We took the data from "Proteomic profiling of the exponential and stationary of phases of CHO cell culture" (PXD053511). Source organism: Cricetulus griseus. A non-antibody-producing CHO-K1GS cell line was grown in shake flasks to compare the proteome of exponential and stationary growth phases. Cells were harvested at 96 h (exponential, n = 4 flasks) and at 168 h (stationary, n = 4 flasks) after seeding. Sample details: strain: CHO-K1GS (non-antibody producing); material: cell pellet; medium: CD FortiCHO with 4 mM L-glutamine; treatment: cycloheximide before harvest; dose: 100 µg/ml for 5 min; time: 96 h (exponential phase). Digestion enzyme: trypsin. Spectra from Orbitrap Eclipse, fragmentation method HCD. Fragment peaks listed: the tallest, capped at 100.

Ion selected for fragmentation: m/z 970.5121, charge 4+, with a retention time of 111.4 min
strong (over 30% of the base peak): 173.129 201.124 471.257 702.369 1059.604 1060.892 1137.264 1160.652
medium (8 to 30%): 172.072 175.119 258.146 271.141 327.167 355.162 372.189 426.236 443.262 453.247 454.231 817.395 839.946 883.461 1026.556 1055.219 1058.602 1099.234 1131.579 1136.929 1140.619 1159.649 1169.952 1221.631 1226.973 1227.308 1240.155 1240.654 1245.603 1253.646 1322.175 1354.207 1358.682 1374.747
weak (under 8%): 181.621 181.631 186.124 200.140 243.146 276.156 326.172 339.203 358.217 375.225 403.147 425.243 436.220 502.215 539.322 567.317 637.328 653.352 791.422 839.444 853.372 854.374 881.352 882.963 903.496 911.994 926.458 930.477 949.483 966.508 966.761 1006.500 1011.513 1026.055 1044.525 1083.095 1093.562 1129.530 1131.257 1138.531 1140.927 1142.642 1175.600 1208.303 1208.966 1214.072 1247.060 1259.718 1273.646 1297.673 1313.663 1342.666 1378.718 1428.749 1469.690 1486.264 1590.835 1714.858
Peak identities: 276.156 = y2+; 375.225 = y3+; 702.369 = y6+; 817.395 = y7+; 930.477 = y8+; 1044.525 = y9+; 1245.603 = y11+; 1358.682 = y12+; 1714.858 = y15+; 926.458 = y16++; 1011.513 = y18++; 1175.600 = y21++; 1253.646 = y23++; 1322.175 = y24++; 1378.718 = y25++; 1590.835 = y29++; 1060.892 = y29+++; 1099.234 = y30+++; 1136.929 = y31+++; 1169.952 = y32+++; 1226.973 = y34+++; 201.124 = b2+; 258.146 = b3+; 372.189 = b4+; 471.257 = b5+; 1083.095 = b21++; 1374.747 = b26++; 1313.663 = y24-NH3++; 355.162 = b4-NH3+; 453.247 = b5-H2O+; 454.231 = b5-NH3+; 567.317 = b6-NH3+; 173.129 = a2+; 443.262 = a5+; 172.072 = int GN; 271.141 = int GNV; 326.172 = int IDP; 425.243 = int VIDP; 1137.264 = y31+++ isotope; 1227.308 = y34+++ isotope
Peptide: SLGNVIDPLDVIHGVSLQGLHDQLLNSNLDPTEVEK (secure)
Mods: none
Formula: C169H276N46O58
Monoisotopic mass: 3878.0062 Da
Precursor mass error: +3.4 ppm
Explained intensity: 58%
Bond coverage: 22 of 35
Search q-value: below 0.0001
Order not shown by the fragments: S1-L2, P8-V11, G14-V15, S16-Q18, G19-L20, D22-L24, P31-E33, E35-K36